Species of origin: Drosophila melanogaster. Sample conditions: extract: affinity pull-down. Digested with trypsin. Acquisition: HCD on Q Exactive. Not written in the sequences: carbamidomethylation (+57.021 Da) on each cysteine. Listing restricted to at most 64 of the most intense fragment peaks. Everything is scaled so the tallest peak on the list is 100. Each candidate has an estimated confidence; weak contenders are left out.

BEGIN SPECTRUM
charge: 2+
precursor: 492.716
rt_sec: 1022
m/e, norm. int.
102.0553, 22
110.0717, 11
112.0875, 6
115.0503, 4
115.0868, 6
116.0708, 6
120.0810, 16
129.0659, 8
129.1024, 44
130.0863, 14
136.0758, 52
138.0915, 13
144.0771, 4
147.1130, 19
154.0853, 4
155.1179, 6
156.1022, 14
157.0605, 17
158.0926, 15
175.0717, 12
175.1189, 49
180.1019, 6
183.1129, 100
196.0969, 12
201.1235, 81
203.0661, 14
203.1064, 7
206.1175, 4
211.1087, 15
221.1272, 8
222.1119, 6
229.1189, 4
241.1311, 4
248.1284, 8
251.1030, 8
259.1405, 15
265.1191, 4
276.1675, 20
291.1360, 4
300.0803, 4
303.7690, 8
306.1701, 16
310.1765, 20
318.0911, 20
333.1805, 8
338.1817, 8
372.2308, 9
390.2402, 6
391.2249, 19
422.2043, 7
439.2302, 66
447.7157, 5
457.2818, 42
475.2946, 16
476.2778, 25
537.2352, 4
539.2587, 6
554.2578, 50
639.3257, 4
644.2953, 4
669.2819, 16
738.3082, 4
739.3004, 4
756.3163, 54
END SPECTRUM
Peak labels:
201.12 → a2
439.23 → y3
756.32 → y6
136.08 → imm. Y
554.26 → y4
175.12 → y1
102.06 → a1
276.17 → y2
318.09 → SDD internal
669.28 → y5
158.09 → y1-17
211.11 → b2-18
259.14 → y2-17
203.07 → SD internal
175.07 → SD-28 internal
422.20 → y3-17
112.09 → imm. R-17
265.12 → YT internal
738.31 → y6-18
229.12 → b2
300.08 → SDD-18 internal
537.24 → y4-17
Proposed sequence: EVSDDYTR
Match confidence: very high
Modifications: none
Molecular formula: C40H61N11O18
Bond coverage: 6 of 7
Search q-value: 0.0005
From protein: Stretchin-Mlck, isoform U (Strn-Mlck, A0A0B4KG35)
Position in protein: 6147-6154
Protein's organism: Drosophila melanogaster
Measured neutral mass: 983.417 Da
Order taken from the database: E1-V2